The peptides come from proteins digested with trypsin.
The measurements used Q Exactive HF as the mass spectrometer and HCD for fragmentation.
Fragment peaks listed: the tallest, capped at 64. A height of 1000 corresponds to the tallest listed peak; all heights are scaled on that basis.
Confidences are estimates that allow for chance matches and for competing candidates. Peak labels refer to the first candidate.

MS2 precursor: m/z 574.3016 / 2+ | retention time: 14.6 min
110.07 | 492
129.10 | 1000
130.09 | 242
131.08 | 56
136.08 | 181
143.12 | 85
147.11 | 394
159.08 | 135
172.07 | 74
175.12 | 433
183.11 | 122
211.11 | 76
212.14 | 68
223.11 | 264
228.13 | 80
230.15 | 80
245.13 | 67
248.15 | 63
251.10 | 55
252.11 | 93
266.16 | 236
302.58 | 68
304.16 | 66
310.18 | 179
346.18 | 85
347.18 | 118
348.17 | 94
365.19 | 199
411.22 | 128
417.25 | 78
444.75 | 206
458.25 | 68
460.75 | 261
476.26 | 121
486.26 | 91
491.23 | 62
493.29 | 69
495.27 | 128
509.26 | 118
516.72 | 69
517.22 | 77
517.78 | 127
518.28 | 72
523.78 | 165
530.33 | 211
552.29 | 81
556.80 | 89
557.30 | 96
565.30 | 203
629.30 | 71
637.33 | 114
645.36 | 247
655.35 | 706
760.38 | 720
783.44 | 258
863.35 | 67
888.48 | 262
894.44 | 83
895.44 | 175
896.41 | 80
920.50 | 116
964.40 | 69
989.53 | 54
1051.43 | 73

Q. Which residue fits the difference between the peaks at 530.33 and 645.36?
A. The step is 115.03; aspartate (D) has residue mass 115.03 and matches it.

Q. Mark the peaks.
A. y(6) = 760.38; y(1) = 175.12; y(7) = 888.48; y(5) = 645.36; y(4) = 530.33; y(7)^2+ = 444.75; p-H2O^2+ = 565.30; y(9)^2+ = 523.78; b(2) = 159.08; y(8)^2+ = 495.27; y(8)-H2O^2+ = 486.26; y(3) = 417.25; y(2) = 304.16; a(2) = 131.08; y(8) = 989.53

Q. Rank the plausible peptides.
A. TGTKDDIIER
Estimated probability: 0.99
Apparently also in the isolation window: LNHKPFTYK [z=2] - y(1) = 147.11; b(2) = 228.13; y(2) = 310.18; b(3) = 365.19; y(3) = 411.22; b(4) = 493.29; y(5) = 655.35; y(6) = 783.44; y(7) = 920.50